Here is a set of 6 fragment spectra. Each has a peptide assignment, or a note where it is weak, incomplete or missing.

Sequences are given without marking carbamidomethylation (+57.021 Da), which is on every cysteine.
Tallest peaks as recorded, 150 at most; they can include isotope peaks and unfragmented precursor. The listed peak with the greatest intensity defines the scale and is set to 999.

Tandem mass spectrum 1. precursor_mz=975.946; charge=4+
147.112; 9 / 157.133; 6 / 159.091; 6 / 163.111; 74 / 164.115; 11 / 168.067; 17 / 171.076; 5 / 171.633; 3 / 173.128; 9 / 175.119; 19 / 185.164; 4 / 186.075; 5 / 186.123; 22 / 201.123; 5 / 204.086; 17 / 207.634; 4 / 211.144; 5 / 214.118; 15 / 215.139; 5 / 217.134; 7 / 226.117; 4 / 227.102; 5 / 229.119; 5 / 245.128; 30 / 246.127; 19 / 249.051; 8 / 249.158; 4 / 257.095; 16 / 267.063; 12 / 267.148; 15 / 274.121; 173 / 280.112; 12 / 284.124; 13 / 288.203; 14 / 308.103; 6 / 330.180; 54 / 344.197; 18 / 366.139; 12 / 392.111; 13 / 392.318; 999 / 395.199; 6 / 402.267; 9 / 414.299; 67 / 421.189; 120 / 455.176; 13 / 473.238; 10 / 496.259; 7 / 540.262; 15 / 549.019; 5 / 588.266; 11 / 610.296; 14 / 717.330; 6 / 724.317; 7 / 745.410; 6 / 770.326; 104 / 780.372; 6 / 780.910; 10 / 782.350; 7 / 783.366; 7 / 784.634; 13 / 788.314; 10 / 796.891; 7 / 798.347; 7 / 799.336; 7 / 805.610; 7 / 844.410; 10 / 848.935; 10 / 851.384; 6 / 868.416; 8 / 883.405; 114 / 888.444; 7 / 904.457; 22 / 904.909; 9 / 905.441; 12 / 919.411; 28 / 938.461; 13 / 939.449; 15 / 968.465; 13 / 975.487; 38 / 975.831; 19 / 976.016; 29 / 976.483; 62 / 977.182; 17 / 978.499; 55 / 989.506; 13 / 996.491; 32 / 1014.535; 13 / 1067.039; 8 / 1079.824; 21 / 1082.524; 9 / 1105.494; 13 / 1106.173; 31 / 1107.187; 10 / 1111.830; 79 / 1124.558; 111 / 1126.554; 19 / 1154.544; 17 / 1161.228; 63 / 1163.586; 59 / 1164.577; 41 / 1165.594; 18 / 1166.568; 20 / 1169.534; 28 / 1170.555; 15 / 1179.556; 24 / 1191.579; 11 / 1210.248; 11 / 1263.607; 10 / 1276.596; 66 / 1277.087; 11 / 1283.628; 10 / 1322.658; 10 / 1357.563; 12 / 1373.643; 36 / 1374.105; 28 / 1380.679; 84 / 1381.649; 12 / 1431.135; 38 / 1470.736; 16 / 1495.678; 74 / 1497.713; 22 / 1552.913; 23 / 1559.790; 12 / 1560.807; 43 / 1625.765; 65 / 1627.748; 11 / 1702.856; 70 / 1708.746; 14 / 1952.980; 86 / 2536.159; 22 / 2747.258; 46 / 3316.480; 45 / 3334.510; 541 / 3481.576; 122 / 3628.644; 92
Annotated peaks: y1 175.119, y3 395.199, y4 496.259, y5 610.296, y6 770.326, y7 883.405, y8 996.491, y9 1124.558, y14 1625.765, y16^2+ 938.461, y23^2+ 1276.596, y23^3+ 851.384, y25^2+ 1373.643, y26^2+ 1431.135, y27^2+ 1495.678, y30^3+ 1111.830, b2 274.121, b3 421.189, b31^3+ 1169.534, y8-H2O 978.499, y30-NH3 3316.480, a2 246.127, internal PFV 344.197, internal CFF 455.176, internal PFVE 473.238, internal PFVEN[Deamidated] 588.266
Top hit: LCFFPFVEN[Deamidated]GHSESSGQTHLEGDTVQIICNTGYR (85%)

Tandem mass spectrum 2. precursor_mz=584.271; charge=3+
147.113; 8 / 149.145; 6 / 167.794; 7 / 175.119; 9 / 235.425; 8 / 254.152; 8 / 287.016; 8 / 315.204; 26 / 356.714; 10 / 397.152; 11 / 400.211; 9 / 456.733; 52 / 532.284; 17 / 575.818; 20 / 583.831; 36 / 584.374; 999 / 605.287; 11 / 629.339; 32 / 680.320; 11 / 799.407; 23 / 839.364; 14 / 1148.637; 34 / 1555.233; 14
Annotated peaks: y1 175.119, y6 532.284, y7 629.339, y9 799.407, y9^2+ 400.211, y10^2+ 456.733, b10 839.364
Top hit: GP[Oxidation]P[Oxidation]GPP[Oxidation]GSSGP[Oxidation]P[Oxidation]GPAGATGR (20%); or GPP[Oxidation]GP[Oxidation]P[Oxidation]GSSGP[Oxidation]P[Oxidation]GPAGATGR (20%)
Same sequence; the site is what is uncertain.

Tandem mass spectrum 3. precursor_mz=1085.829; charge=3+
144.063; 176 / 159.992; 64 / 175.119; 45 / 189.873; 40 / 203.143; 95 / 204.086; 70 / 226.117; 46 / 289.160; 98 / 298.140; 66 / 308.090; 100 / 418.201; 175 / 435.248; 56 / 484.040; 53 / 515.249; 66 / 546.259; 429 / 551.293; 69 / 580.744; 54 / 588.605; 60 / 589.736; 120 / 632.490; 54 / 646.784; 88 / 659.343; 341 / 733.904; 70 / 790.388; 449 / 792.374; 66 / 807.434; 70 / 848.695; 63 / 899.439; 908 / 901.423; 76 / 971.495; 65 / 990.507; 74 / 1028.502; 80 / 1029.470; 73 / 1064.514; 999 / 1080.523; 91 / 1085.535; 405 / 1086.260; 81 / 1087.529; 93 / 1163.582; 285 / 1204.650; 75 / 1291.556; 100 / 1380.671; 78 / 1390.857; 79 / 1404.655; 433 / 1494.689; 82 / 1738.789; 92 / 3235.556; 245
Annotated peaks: none
Top hit: not identified

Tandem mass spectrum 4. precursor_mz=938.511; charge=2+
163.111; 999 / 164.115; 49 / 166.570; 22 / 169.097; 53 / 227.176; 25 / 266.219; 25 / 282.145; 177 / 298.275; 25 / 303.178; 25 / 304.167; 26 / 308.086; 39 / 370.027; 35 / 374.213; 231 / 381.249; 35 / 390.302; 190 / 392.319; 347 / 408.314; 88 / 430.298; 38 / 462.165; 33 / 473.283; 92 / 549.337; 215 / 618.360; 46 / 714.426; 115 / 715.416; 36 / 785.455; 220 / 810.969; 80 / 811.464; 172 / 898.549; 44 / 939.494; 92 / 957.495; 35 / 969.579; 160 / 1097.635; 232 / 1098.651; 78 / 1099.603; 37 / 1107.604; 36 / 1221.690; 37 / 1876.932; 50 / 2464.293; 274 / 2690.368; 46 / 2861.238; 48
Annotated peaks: y2 303.178, y3 374.213, y4 473.283, y6 714.426, y7 785.455, y8 898.549, y9 969.579, y11 1097.635
Top hit: FSSSQELGAALAQLVAQR (90%)

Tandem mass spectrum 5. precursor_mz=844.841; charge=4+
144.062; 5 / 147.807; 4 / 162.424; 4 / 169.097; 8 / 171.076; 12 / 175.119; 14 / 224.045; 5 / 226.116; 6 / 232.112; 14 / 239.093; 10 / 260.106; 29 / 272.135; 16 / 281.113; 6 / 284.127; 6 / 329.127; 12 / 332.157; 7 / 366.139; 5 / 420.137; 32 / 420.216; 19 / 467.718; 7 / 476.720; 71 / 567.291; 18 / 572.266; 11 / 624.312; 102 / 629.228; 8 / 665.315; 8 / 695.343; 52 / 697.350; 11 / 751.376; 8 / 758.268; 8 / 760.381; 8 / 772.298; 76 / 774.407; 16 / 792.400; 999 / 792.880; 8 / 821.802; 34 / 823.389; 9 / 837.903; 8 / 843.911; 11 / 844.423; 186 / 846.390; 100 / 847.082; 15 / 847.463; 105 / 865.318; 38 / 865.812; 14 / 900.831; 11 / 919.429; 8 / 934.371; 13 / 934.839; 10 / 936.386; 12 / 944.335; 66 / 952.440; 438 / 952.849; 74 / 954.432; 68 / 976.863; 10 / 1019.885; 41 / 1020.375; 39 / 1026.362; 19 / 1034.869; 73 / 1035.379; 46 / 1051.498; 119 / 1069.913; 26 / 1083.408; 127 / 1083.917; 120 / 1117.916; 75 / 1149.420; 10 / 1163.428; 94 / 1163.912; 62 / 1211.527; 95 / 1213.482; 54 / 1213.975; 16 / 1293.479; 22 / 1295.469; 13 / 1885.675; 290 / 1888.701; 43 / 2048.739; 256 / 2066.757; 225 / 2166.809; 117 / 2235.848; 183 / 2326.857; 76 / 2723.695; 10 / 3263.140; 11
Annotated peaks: y1 175.119, y4 420.216, y5 567.291, y6 624.312, y7 695.343, y8 792.400, y9 952.440, y9^2+ 476.720, y10 1051.498, y11 1211.527, b2 272.135, b6 772.298, b14^2+ 821.802, b15^2+ 865.318, b18 2066.757, b19^2+ 1083.408, b20^2+ 1163.428, y9-H2O^2+ 467.718, b11-H2O 1293.479, b17-H2O 1885.675, b18-H2O 2048.739, internal PA 169.097, internal PAG 226.116, internal VC-CO 232.112, internal VC 260.106, internal CPA 329.127, internal CVC 420.137, b15^2+ M+1 865.812, b19^2+ M+1 1083.917
Top hit: DRPCQN[Deamidated]GGQCHDSESSSYVCVCPAGFTGSR (85%)

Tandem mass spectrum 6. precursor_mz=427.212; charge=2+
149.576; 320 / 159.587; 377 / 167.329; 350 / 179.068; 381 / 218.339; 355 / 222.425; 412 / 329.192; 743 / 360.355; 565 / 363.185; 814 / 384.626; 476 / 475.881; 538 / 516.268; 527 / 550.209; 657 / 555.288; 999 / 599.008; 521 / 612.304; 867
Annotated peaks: y3 329.192, y5 555.288, y6 612.304, y7^2+ 363.185
Top hit: GAP[Oxidation]GP[Oxidation]P[Oxidation]GPR (50%); or GAP[Oxidation]GPP[Oxidation]GP[Oxidation]R (20%)
Same sequence; the site is what is uncertain.

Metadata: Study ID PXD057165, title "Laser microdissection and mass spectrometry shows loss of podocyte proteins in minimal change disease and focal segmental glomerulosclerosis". The sample under study is from Homo sapiens. enzyme=trypsin. The instrument was Q Exactive.